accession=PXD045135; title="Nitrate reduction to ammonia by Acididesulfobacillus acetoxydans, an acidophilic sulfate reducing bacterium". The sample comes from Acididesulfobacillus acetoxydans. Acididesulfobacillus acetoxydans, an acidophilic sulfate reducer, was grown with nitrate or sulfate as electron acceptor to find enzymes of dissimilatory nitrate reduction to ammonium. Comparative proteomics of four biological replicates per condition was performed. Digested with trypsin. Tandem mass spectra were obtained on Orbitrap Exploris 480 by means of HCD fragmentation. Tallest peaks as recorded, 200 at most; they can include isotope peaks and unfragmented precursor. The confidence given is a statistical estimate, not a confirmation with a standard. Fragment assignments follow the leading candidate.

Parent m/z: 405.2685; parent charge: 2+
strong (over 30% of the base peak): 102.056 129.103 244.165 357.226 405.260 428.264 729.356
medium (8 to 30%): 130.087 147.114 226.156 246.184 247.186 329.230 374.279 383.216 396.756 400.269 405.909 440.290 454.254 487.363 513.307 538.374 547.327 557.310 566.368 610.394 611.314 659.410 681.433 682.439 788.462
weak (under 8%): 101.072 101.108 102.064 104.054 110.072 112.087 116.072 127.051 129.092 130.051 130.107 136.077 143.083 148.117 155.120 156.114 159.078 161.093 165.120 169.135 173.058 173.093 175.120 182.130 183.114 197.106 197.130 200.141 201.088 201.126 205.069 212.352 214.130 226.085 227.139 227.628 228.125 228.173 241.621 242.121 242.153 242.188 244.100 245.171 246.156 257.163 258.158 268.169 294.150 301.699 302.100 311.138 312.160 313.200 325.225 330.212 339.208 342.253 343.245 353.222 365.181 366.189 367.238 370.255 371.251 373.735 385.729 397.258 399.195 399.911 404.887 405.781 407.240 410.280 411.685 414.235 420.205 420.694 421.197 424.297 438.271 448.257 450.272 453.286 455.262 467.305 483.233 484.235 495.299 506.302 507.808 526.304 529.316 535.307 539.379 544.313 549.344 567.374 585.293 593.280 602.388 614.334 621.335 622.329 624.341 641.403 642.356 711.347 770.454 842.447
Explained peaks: 147.114 -> y1+, 244.165 -> y2+, 440.290 -> y4+, 610.394 -> y6+, 681.433 -> y7+, 200.141 -> b2+, 257.163 -> b3+, 467.305 -> b5+, 566.368 -> b6+, 129.103 -> y1-H2O+, 130.087 -> y1-NH3+, 226.156 -> y2-H2O+, 227.139 -> y2-NH3+, 325.225 -> y3-H2O+, 182.130 -> b2-H2O+, 183.114 -> b2-NH3+, 353.222 -> b4-NH3+, 450.272 -> b5-NH3+, 549.344 -> b6-NH3+, 101.108 -> a1+, 538.374 -> a6+, 396.756 -> prec-NH3++, 242.153 -> internal AGI, 268.169 -> internal GIP, 367.238 -> internal GIPV, 130.107 -> y1-H2O+ isotope, 148.117 -> y1+ isotope, 245.171 -> y2+ isotope, 397.258 -> prec-NH3++ isotope, 539.379 -> a6+ isotope, 567.374 -> b6+ isotope, 682.439 -> y7+ isotope
Putative peptide: KAGIPVPK
Confidence in the match: secure
Runners-up: none close
Mods: none; Chemical formula: C38H68N10O9; Theoretical neutral mass: 808.5171 Da; Precursor error: +6.6 ppm; Bonds covered: 7 of 7; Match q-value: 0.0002; Protein's organism: Acididesulfobacillus acetoxydans; Stretches of unproven order: none